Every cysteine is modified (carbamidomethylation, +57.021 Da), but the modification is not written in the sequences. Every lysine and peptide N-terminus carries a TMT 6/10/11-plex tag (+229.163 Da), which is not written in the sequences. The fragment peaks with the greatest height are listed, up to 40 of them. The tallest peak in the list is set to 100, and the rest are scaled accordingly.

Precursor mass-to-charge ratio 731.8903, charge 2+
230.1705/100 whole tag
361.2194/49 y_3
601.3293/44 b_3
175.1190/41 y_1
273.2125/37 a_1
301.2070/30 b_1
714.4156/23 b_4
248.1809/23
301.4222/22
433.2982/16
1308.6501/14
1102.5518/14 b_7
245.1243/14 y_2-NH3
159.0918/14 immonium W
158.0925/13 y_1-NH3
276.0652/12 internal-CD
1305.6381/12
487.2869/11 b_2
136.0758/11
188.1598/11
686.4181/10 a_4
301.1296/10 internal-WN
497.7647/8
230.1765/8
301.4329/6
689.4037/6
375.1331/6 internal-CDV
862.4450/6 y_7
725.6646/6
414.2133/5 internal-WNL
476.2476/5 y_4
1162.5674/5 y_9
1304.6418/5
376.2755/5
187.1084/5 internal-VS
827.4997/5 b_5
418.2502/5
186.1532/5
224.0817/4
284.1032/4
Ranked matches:
#1 AWNLICDVSR - confident
Mods: only the fixed ones; Elemental formula: C61[13C]4H104N17[15N]O18S; Error: +4.0 ppm; Bond coverage: 8 of 9; Source protein: Arginine--tRNA ligase, cytoplasmic (Rars1, Q9D0I9); Protein's organism: Mus musculus; Precursor neutral mass: 1461.766 Da

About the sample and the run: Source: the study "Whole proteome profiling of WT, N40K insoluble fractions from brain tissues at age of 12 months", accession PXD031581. Organism: Mus musculus. Sample conditions: run type: fraction series; material: hippocampus; time: 12 months of age; extract: RIPA-insoluble fraction (8 M urea, 2% SDS); tmt mix: wild type and N40K transgenic; fraction: 25. Peptides were produced with trypsin as the protease. Fragmentation was carried out by HCD, with Q Exactive HF as the instrument.